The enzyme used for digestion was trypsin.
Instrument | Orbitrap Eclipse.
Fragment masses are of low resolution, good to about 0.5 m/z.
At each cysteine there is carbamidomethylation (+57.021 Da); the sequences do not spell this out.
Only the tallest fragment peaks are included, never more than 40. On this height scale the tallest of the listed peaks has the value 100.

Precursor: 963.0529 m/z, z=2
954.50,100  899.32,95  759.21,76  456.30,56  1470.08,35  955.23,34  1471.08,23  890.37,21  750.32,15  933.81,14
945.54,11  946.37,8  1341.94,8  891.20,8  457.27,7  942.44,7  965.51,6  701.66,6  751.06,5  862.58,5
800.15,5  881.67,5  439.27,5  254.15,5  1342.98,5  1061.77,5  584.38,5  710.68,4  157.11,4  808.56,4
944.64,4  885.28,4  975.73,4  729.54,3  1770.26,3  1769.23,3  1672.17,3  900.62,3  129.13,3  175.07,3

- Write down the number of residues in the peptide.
  Its length is 16 residues.

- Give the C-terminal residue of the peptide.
  K = lysine.

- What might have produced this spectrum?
  RPSDKPLRLPLQDVYK
Est. probability: 99%

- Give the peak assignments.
  * 954.50 = precursor-H2O++
* 759.21 = b13++
* 456.30 = b4
* 1470.08 = y12
* 1471.08 = y12 13C
* 890.37 = b15++
* 750.32 = b13-H2O++ or b13-NH3++
* 933.81 = b8-NH3
* 1341.94 = y11
* 457.27 = b4 13C
* 701.66 = b12++
* 862.58 = y7
* 439.27 = b4-NH3
* 254.15 = b2
* 1342.98 = y11 13C
* 584.38 = b5
* 808.56 = b14++
* 885.28 = y15++
* 975.73 = y8
* 1770.26 = y15 13C
* 1769.23 = y15
* 1672.17 = y14

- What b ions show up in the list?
  b2, b4, b5, b12, b13, b14 and b15.

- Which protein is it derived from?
  Elongation factor 1-alpha (TGME49_286420, A0A125YKL3), residues 226 to 241.

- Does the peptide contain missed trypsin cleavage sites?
  1 missed, following R8.